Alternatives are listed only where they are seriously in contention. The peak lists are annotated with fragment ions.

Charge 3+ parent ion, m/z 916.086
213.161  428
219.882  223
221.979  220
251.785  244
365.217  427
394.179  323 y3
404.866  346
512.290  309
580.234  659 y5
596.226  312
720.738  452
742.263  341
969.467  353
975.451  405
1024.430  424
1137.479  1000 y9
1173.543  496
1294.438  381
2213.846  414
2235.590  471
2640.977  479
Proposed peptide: TESFNAIPTFSEWVIEEWGEC[+57.0215]SK, 0.60 / other, 0.40

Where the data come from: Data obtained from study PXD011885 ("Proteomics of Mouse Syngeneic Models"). Species of origin: Mus musculus. Experimental condition: strain: RENCA; tumor type: renal cancer; extract: membrane-enriched fraction. Enzyme: trypsin. How were the spectra acquired? On Q Exactive, using HCD.